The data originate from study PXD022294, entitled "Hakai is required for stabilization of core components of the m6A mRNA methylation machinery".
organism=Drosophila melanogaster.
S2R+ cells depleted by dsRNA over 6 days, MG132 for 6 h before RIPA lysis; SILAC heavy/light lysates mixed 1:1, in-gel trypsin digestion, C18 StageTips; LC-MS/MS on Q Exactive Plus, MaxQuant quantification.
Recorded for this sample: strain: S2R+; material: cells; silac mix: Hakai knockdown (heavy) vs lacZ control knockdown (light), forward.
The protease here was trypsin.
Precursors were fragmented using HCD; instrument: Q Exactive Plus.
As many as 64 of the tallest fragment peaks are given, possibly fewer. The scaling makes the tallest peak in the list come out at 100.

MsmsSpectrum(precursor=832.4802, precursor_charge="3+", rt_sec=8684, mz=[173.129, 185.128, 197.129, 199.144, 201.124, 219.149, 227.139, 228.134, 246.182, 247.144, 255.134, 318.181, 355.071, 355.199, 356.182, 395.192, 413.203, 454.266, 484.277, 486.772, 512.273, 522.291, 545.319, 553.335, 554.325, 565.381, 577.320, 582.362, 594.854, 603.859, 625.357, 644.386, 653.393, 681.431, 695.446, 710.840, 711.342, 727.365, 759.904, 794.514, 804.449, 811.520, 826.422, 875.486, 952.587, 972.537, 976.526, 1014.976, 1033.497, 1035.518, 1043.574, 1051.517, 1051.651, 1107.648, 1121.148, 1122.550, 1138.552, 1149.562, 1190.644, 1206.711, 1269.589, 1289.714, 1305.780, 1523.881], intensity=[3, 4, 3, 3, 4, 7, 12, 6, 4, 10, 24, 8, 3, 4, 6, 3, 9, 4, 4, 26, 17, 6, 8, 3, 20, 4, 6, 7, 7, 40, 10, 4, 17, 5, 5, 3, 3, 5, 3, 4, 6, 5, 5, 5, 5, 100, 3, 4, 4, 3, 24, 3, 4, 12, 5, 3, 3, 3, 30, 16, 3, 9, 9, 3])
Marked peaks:
| m/z | ion |
|---|---|
| 972.537 | y9 |
| 603.859 | b12++ |
| 1190.644 | y11 |
| 486.772 | y9++ |
| 255.134 | b2 |
| 1043.574 | y10 |
| 554.325 | b11++ |
| 653.393 | b13++ |
| 512.273 | b5 |
| 1206.711 | b12 |
| 227.139 | a2 |
| 1107.648 | b11 |
| 247.144 | int. VF |
| 625.357 | b6 |
| 1305.780 | b13 |
| 1289.714 | y12 |
| 413.203 | b4 |
| 318.181 | int. VFA |
| 545.319 | b11-H2O++ |
| 594.854 | b12-H2O++ |
| 219.149 | int. VF-CO |
| 577.320 | y5 |
| 804.449 | y7 |
| 228.134 | int. NI |
| 522.291 | y10++ |
| 356.182 | b3 |
| 875.486 | y8 |
| 1121.148 | y22++ |
| 454.266 | b9++ |
| 201.124 | int. TV |
| 644.386 | b13-H2O++ |
| 484.277 | a5 |
| 246.182 | y2 |
| 355.199 | int. PGTV |
| 553.335 | int. PGTVVV |
| 199.144 | int. VV |
| 173.129 | int. TV-CO |
| 1523.881 | b15 |
| 395.192 | b4-H2O |
Assignment: [Delta:H(2)C(2)]-VETGVLKPGTVVVFAPANITTEVK, fairly confident
Cleavages seen: 15 of 23
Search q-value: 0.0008
Protein's organism: Drosophila melanogaster
Residues whose order the peaks leave open: V1-E2, K7-G9, T10-V11, N18-I19, T20-E22, V23-K24